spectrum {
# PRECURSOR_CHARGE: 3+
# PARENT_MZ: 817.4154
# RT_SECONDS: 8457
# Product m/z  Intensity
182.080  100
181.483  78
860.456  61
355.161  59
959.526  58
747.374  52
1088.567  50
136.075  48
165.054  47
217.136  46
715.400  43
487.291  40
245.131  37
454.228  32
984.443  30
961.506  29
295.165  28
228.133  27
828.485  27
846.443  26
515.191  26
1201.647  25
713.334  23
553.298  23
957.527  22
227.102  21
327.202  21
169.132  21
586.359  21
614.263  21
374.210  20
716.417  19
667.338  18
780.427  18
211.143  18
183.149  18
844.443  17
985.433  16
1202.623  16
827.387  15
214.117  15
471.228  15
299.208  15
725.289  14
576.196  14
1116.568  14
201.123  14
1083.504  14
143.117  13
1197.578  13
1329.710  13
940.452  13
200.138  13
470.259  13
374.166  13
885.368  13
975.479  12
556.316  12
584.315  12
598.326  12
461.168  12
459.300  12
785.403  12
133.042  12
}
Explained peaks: 182.080 -> y(1) +Y | 295.165 -> y(2) +I | 961.506 -> y(9) | 245.131 -> b(2) +LM | 471.228 -> b(4) +EP | 584.315 -> b(5) +I | 747.374 -> b(6) +Y | 860.456 -> b(7) +L | 959.526 -> b(8) +V | 1088.567 -> b(9) +E | 1201.647 -> b(10) +I | 1329.710 -> b(11) +Q | 846.443 -> y(8)-H2O | 217.136 -> a(2) | 556.316 -> a(5) | 214.117 -> VGG internal | 228.133 -> GGI internal | 327.202 -> QVV internal | 355.161 -> PEQ internal | 454.228 -> PEQV internal | 470.259 -> VEIQ internal | 487.291 -> PIYL internal | 515.191 -> QC(+57.02)PE internal | 553.298 -> PEQVV internal | 586.359 -> PIYLV internal | 715.400 -> PIYLVE internal | 133.042 -> imm(C(cam)) | 136.075 -> imm(Y)
First choice: LMEPIYLVEIQC(+57.02)PEQVVGGIY 99%
Modifications: carbamidomethylation on C12 | Formula: C112H176N24O33S2 | Error: -1.2 ppm | Protein: Elongation factor 2 (EEF2, P13639) | Protein positions: 740-760 | Cleavage: one end was not made by the enzyme

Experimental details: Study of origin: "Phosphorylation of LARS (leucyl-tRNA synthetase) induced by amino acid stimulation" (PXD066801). The origin of the sample is Homo sapiens. Experimental condition: strain: HEK293T; material: cells; genotype: overexpression of FLAG-tagged LARS; extract: anti-FLAG affinity purification, in-gel digest of LARS band. Digest: trypsin. Acquisition instrument: Orbitrap Eclipse.